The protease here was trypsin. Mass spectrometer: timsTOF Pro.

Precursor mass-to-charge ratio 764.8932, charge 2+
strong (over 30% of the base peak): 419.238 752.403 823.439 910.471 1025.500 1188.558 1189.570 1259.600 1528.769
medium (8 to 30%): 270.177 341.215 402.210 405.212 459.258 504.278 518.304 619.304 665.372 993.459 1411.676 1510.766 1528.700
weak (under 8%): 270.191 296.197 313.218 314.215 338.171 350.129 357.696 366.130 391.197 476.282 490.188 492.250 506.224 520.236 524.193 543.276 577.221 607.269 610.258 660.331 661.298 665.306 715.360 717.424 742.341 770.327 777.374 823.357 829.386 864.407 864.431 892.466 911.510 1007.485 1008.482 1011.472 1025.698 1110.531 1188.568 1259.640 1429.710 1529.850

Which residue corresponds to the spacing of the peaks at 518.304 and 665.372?
It works out to 147.068, which fits phenylalanine (F) (residue mass 147.068).

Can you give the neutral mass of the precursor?
A neutral mass of 1527.772 Da follows from (m/z − 1.00728) × 2.

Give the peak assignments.
419.238 = y_3 | 518.304 = y_4 | 665.372 = y_5 | 752.403 = y_6 | 823.439 = y_7 | 910.471 = y_8 | 1025.500 = y_9 | 1188.568 = y_10 | 1259.600 = y_11 | 1429.710 = y_13 | 715.360 = y_13^2 | 270.177 = b_3 | 341.215 = b_4 | 504.278 = b_5 | 619.304 = b_6 | 777.374 = b_8 | 864.407 = b_9 | 1011.472 = b_10 | 1110.531 = b_11 | 402.210 = y_3-NH3 | 892.466 = y_8-H2O | 1007.485 = y_9-H2O | 1008.482 = y_9-NH3 | 1411.676 = y_13-H2O | 993.459 = b_10-H2O | 1189.570 = b_12-H2O | 476.282 = a_5 | 1528.769 = precursor | 405.212 = internal-GLAY

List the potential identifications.
VGLAYDSASFVPFR [99%]

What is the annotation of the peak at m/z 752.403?
The peak at m/z 752.403 belongs to y_6, i.e. the last 6 residues (SFVPFR), charge 1+.

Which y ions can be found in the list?
y3, y4, y5, y6, y7, y8, y9, y10, y11 and y13.